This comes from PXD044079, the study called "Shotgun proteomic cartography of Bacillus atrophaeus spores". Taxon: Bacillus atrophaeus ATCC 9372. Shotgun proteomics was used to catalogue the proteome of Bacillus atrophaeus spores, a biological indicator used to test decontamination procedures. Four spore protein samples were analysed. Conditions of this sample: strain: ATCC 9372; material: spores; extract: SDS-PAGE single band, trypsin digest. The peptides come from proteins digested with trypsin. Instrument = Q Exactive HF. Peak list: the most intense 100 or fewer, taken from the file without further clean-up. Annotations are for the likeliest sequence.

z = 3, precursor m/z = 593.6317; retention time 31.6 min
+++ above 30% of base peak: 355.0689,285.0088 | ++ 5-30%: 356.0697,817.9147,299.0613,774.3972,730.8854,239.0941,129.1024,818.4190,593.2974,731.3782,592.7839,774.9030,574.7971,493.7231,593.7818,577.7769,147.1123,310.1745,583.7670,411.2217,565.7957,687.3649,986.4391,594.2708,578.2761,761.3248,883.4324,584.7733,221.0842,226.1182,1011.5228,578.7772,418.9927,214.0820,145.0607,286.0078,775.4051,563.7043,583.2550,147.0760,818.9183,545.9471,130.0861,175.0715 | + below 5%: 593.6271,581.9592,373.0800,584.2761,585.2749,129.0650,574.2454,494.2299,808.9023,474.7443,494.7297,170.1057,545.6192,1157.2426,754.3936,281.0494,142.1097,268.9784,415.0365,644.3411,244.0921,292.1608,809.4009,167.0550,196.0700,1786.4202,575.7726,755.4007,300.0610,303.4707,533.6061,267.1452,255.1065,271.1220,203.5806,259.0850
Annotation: 147.11 = y(1) +K; 310.17 = y(2) +Y; 411.22 = y(3) +T; 754.39 = y(6) +ETI; 883.43 = y(7) +E; 1011.52 = y(8) +K; 687.36 = y(11)++ +SFK; 730.89 = y(12)++ +S; 774.40 = y(13)++ +S; 817.91 = y(14)++ +S; 145.06 = b(2) +GS; 129.10 = y(1)-H2O; 130.09 = y(1)-NH3; 147.08 = y(2)-NH3++; 808.90 = y(14)-H2O++; 214.08 = b(3)-H2O; 593.63 = p+++; 755.40 = y(6) iso1; 774.90 = y(13)++ iso1; 775.41 = y(13)++ iso2; 809.40 = y(14)-H2O++ iso1; 818.42 = y(14)++ iso1; 818.92 = y(14)++ iso2
Peptide call: GSSSSSFKKEETITYK - 0.99
Formula: C77H123N19O29 | Mass error: -0.1 ppm | Explained intensity: 30% | Measured neutral mass: 1777.873 Da